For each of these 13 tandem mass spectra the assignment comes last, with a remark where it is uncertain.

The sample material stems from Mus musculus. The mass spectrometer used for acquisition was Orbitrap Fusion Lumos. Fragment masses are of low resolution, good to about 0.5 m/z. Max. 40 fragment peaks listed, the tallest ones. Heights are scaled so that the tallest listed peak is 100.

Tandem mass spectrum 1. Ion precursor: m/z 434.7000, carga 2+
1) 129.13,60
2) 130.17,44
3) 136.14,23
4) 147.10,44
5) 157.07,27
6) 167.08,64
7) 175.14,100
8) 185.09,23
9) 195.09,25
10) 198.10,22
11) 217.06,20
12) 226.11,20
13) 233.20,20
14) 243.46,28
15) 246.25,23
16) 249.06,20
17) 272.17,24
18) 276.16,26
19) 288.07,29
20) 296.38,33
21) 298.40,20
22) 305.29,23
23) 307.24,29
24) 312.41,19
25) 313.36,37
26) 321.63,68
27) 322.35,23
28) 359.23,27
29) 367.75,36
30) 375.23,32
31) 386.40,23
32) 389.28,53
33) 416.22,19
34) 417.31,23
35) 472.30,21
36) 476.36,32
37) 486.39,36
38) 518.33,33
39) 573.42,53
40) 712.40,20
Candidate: GAS[+79.9663]PTSLR (prob. 0.99)
PTMs: phosphorylation on S3
Error: +0.3 ppm
Cleavages seen: 5 of 7
Observed mass: 867.385 Da
Assigned peaks: 175.14 y1, 375.23 y3, 476.36 y4, 573.42 y5, 129.13 b2, 157.07 y1-H2O, 198.10 b3-H3PO4

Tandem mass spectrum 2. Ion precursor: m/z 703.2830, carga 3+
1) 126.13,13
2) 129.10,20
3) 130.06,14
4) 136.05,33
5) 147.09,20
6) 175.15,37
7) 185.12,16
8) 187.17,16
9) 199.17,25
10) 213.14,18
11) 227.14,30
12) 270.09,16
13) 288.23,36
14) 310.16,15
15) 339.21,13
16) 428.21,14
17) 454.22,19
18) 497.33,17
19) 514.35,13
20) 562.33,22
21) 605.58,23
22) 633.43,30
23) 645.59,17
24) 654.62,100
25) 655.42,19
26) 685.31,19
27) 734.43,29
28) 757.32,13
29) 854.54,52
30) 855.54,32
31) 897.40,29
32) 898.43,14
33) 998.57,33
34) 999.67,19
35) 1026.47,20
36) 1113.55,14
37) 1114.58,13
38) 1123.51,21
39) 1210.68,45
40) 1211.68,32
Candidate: none found
Observed mass: 2106.827 Da

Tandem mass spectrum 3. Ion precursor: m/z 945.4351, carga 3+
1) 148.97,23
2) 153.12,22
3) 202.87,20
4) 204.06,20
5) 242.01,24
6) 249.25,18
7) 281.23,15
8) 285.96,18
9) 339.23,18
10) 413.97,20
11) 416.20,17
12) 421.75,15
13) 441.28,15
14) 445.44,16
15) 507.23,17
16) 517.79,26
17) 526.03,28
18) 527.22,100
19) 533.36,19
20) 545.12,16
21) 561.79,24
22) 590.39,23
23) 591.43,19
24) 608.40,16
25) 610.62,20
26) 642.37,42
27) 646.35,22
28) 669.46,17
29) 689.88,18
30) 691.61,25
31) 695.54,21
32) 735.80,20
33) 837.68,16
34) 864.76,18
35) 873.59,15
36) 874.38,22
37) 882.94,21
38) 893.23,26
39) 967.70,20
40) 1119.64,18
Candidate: unknown
Observed mass: 2833.283 Da

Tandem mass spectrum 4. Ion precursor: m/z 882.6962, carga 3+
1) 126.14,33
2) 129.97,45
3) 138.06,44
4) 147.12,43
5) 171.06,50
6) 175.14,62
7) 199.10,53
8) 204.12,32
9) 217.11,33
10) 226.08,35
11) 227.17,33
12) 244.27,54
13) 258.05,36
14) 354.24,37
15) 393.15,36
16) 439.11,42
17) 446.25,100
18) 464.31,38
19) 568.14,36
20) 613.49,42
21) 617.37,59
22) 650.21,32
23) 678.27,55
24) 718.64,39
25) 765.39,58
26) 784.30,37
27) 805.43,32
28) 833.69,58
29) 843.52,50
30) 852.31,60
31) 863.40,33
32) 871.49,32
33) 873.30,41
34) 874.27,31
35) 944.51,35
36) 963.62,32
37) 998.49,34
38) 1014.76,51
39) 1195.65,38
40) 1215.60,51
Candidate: no reliable match
Observed mass: 2645.067 Da

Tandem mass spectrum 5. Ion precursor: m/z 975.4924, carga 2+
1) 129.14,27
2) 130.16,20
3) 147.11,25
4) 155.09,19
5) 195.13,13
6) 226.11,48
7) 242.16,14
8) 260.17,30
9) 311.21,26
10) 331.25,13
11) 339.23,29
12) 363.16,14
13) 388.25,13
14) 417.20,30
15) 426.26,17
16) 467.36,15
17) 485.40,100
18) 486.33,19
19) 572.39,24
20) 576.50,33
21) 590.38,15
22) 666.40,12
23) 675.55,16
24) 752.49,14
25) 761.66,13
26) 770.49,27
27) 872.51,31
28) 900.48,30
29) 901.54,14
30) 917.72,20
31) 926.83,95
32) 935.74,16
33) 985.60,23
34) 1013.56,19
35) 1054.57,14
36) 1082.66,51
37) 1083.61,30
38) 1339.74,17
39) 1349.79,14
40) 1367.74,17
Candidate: MERPSISVIS[+79.9663]PTSPGALK (prob. 0.95)
PTMs: phosphorylation on S10
Error: +0.5 ppm
Cleavages seen: 11 of 17
Observed mass: 1948.970 Da
Assigned peaks: 147.11 y1, 260.17 y2, 331.25 y3, 388.25 y4, 485.40 y5, 572.39 y6, 770.49 y8, 1349.79 y13, 675.55 y13 2+, 417.20 b3, 900.48 b8, 1013.56 b9, 129.14 y1-H2O, 242.16 y2-H2O, 467.36 y5-H2O, 752.49 y8-H2O, 666.40 y13-H2O 2+, 1082.66 b10-H3PO4, 590.38 b11-H3PO4 2+, 1367.74 b13-H3PO4, 761.66 b15-H3PO4 2+, 872.51 a8, 985.60 a9, 926.83 precursor-H3PO4 2+, 486.33 y5 isotope, 901.54 b8 isotope, 1083.61 b10-H3PO4 isotope

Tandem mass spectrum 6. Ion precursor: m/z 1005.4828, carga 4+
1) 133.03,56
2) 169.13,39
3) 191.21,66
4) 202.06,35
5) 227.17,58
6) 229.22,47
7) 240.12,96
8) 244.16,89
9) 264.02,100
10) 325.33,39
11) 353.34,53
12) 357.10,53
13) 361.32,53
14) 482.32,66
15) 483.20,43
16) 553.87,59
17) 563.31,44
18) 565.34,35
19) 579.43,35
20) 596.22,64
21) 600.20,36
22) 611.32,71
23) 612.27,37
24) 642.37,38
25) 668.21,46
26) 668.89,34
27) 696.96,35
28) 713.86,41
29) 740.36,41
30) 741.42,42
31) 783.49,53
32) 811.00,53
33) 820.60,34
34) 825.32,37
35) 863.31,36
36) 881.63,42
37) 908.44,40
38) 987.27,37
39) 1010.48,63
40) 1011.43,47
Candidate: unidentified
Observed mass: 4017.902 Da

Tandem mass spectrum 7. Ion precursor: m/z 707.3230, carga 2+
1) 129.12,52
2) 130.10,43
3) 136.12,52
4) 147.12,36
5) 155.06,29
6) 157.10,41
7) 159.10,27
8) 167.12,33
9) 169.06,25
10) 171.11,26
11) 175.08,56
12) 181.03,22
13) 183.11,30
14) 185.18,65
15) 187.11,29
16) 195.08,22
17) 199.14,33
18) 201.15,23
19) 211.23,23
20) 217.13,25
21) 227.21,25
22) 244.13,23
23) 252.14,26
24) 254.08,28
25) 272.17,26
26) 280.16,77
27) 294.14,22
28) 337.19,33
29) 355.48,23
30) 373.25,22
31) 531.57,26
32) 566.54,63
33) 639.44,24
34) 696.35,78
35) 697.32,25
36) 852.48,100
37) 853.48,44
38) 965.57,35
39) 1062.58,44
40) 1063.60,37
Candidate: SPS[+79.9663]PLGVGSETFR (prob. 0.90); else S[+79.9663]PSPLGVGSETFR (prob. 0.10)
The doubt is over which residue is modified.
PTMs: phosphorylation on S3
Error: -1.6 ppm
Cleavages seen: 7 of 12
Observed mass: 1412.631 Da
Assigned peaks for the leading candidate: 175.08 y1, 639.44 y5, 696.35 y6, 852.48 y8, 965.57 y9, 1062.58 y10, 185.18 b2, 566.54 y11-H3PO4 2+, 167.12 b2-H2O, 254.08 b3-H3PO4, 157.10 a2, 697.32 y6 isotope, 853.48 y8 isotope, 1063.60 y10 isotope

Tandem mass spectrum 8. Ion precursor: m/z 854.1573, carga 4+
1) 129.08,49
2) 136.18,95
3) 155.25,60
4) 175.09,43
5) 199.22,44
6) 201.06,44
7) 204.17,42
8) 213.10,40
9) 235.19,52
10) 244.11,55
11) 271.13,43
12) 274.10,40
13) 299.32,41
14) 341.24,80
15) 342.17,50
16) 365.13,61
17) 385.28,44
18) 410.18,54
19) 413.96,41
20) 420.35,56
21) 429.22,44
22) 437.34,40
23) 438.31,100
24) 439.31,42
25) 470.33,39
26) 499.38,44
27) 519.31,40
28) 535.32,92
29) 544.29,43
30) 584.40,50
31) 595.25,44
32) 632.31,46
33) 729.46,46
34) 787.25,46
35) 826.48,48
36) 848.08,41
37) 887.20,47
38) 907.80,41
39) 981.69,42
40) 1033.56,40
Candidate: unknown
Observed mass: 3412.600 Da

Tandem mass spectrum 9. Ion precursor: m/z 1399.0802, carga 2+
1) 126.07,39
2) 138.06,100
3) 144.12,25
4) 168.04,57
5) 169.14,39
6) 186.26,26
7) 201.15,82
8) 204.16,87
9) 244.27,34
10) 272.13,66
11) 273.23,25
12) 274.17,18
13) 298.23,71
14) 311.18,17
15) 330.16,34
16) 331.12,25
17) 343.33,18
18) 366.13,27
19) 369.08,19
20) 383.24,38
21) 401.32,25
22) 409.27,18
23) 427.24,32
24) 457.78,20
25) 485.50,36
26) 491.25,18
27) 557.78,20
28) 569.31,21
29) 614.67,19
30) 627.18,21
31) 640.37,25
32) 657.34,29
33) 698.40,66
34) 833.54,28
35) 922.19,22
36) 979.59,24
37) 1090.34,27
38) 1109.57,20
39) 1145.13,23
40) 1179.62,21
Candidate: unknown
Observed mass: 2796.146 Da

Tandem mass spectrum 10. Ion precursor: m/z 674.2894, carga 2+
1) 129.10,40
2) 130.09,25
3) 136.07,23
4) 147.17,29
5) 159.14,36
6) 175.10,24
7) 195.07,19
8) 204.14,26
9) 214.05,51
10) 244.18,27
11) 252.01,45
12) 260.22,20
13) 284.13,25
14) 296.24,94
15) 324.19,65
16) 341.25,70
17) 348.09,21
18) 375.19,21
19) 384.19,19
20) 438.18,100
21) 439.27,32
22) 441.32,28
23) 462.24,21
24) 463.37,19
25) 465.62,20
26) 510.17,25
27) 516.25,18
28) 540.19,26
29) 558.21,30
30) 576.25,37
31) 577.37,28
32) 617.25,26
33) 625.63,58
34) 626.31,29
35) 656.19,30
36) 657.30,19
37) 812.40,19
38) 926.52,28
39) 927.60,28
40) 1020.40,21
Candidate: unknown
Observed mass: 1346.564 Da

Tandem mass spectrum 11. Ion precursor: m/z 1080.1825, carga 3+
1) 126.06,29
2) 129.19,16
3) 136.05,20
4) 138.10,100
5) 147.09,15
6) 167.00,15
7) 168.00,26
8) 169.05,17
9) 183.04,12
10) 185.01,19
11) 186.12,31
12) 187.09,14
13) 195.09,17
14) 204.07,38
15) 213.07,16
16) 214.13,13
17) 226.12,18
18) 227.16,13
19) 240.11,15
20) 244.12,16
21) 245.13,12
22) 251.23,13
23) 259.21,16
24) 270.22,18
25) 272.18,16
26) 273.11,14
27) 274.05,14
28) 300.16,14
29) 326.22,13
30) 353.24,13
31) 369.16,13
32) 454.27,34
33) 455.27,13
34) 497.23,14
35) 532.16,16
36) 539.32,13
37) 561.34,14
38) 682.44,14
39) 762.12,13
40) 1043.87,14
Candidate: no peptide assigned
Observed mass: 3237.526 Da

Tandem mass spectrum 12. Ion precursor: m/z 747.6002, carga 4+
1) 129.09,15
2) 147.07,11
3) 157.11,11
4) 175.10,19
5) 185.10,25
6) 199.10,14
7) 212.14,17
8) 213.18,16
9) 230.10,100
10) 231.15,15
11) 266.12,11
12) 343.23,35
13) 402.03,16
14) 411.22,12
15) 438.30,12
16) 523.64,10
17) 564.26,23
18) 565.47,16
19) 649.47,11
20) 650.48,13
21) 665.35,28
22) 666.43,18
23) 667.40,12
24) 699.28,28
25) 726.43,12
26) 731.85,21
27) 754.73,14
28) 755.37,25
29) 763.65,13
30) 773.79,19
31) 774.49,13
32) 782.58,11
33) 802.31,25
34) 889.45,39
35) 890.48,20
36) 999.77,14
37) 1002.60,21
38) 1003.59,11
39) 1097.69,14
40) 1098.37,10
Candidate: unidentified
Observed mass: 2986.372 Da

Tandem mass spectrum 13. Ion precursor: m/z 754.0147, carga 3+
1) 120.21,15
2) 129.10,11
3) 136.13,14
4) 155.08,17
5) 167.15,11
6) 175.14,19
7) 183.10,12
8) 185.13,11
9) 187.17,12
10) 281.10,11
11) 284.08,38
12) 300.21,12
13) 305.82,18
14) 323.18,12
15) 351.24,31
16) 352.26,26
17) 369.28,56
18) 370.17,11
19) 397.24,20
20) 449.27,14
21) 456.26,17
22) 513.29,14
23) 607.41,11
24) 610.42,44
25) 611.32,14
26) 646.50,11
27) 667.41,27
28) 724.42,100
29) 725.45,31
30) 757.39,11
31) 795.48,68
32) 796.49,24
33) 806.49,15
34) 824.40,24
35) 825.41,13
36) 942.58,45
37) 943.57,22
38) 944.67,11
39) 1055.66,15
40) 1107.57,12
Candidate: IS[+79.9663]PAPSDSSPGELFAGGPGSPPR (prob. 0.95)
PTMs: phosphorylation on S2
Error: +0.6 ppm
Cleavages seen: 12 of 22
Observed mass: 2259.022 Da
Assigned peaks: 175.14 y1, 369.28 y3, 185.13 y3 2+, 456.26 y4, 513.29 y5, 610.42 y6, 305.82 y6 2+, 667.41 y7, 724.42 y8, 795.48 y9, 942.58 y10, 1055.66 y11, 281.10 b2, 449.27 b4, 183.10 b2-H3PO4, 824.40 b9-H3PO4, 1107.57 b12-H3PO4, 351.24 b4-H3PO4 or y3-H2O, 120.21 imm F, 370.17 y3 isotope, 611.32 y6 isotope, 725.45 y8 isotope, 796.49 y9 isotope, 943.57 y10 isotope